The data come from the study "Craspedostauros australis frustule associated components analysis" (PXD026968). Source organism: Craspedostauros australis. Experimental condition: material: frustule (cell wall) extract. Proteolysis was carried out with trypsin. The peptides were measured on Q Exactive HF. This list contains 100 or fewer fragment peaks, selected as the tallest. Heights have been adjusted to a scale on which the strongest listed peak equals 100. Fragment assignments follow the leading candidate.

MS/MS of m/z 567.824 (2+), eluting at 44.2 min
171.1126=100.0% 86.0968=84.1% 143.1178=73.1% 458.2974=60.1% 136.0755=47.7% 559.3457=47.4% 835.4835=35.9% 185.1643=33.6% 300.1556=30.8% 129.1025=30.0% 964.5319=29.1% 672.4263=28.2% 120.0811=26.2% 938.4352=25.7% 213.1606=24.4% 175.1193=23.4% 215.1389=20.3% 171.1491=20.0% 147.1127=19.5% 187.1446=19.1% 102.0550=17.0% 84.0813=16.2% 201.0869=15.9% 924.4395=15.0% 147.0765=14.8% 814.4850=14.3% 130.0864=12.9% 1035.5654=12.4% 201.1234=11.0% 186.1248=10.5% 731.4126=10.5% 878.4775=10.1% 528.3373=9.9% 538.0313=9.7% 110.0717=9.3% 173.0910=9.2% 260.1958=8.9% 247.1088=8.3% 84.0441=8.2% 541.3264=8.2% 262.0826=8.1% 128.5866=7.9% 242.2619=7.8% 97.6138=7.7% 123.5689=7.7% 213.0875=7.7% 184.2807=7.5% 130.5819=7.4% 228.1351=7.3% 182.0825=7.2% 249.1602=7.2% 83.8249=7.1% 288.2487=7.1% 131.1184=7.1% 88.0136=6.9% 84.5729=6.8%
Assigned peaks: b2 171.1126 | imm. L/I 86.0968 | a2 143.1178 | y4 458.2974 | imm. Y 136.0755 | y5 559.3457 | y7 835.4835 | b3 300.1556 | y1-H2O 129.1025 | y8 964.5319 | y6 672.4263 | int LT 215.1389 | y1 147.1127 | int LT-CO 187.1446 | imm. E 102.0550 | imm. K-NH3 84.0813 | int AE 201.0869 | y1-NH3 130.0864 | y9 1035.5654 | int AE-CO 173.0910 | y2 260.1958 | imm. E-H2O 84.0441 | y5-H2O 541.3264
Candidate: VAEYLTPTIK
Reliability: 99%
Monoisotopic mass: 1133.6332 Da | Backbone bonds with an ion: 8 of 9 | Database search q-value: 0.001 | Order not fixed by the main ion series: P7-T8